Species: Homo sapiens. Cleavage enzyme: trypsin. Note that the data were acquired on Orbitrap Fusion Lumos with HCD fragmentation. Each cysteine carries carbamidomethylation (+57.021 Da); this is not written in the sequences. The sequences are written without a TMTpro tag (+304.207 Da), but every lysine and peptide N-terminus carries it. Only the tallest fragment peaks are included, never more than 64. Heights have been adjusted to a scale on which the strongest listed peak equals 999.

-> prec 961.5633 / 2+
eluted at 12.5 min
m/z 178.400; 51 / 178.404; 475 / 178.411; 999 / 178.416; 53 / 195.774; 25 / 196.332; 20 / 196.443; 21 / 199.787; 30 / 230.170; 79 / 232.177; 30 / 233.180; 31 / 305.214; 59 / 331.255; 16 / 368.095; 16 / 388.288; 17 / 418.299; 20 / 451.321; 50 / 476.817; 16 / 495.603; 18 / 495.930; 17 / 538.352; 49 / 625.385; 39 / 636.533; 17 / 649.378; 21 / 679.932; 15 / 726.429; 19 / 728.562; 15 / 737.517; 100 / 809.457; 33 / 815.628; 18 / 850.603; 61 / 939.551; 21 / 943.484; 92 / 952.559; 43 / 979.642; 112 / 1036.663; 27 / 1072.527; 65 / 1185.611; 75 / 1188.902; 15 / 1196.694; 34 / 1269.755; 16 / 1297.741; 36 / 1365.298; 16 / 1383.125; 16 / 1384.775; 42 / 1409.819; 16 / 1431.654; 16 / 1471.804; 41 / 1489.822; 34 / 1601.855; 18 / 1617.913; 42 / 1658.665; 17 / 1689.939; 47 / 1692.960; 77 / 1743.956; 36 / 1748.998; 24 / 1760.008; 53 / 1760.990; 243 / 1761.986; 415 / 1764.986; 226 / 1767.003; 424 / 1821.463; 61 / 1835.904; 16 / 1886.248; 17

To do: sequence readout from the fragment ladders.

Neutral precursor mass: 1921.112 Da, from m/z 961.5633 at charge 2+.

From the C-terminus, the y series, with water plus one proton (19.018) as its origin:
y1 451.321: +432.303 = K(+304.21)
y2 538.352: +87.031 = S
y3 625.385: +87.033 = S
y4 726.429: +101.044 = T
y6 943.484: +217.055 = maybe C(+57.02) + G; order not shown
y7 1072.527: +129.043 = E
y8 1185.611: +113.084 = L/I
Beyond the last y ion, up to the whole peptide (MH+): 736.51 = K(+304.21) with the terminal +304.21

b series, read from the N-terminus, beginning at a proton (1.007):
b1 737.517: +736.510 = K(+304.21) with the terminal +304.21
b2 850.603: +113.086 = L/I
b3 979.642: +129.039 = E
b4 1036.663: +57.021 = G
b5 1196.694: +160.031 = C(+57.02)
b6 1297.741: +101.047 = T
b7 1384.775: +87.034 = S
b8 1471.804: +87.029 = S
End of the b ladder to MH+ - H2O: 432.30 = K(+304.21)

Match: KLEGCTSSK, calculated mass 1921.112 Da. These steps cannot tell L from I.

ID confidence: 99%
Peak identities: 305.214 cleaved tag, 451.321 y_1+, 538.352 y_2+, 625.385 y_3+, 649.378 b_6++, 726.429 y_4+, 737.517 b_1+, 850.603 b_2+, 943.484 y_6+, 952.559 precursor-H2O++, 979.642 b_3+, 1036.663 b_4+, 1072.527 y_7+, 1185.611 y_8+, 1196.694 b_5+, 1269.755 a_6+, 1297.741 b_6+, 1384.775 b_7+, 1471.804 b_8+